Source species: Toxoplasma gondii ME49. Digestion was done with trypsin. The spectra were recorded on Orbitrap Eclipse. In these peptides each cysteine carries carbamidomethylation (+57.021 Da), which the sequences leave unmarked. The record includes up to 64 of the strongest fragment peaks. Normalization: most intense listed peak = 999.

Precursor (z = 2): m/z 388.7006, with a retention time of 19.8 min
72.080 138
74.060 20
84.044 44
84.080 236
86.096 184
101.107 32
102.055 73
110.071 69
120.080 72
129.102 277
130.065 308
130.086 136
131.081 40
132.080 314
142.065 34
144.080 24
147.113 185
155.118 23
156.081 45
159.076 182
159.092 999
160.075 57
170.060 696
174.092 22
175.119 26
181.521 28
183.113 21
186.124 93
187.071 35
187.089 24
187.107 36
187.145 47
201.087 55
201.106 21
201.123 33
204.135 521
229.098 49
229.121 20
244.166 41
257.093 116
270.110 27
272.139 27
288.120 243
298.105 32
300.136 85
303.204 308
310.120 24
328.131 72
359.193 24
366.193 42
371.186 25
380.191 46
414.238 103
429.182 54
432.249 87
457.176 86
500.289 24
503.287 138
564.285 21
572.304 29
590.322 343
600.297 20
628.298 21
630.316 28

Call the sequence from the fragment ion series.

For precursor m/z 388.7006 and charge 2+: neutral mass 775.387 Da.

y-ion ladder, read starting at the C-terminus, from H2O plus a proton (19.018):
y1 147.113: +128.095 = K
y2 204.135: +57.022 = G
y3 303.204: +99.069 = V
y4 432.249: +129.045 = E
y5 503.287: +71.038 = A
y6 590.322: +87.035 = S
The whole peptide (MH+) lies 186.07 above the last y ion, matching W

The spectrum matches WSAEVGK, whose calculated mass is 775.386 Da.

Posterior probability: 0.99
Matched peaks:
  159.092 imm. W
  204.135 y2
  590.322 y6
  303.204 y3
  129.102 y1-H2O
  288.120 int(SAE)
  84.080 imm. K-NH3
  147.113 y1
  159.076 int(SA)
  72.080 imm. V
  503.287 y5
  130.086 y1-NH3
  414.238 y4-H2O
  186.124 y2-H2O
  432.249 y4
  102.055 imm. E
  201.087 int(AE)
  380.191 prec-NH3^2+
  84.044 imm. E-H2O
  131.081 int(SA-CO)
  187.107 y2-NH3
  201.123 int(EV-CO)
  101.107 imm. K
  572.304 y6-H2O
  270.110 int(SAE-H2O)
  229.121 int(EV)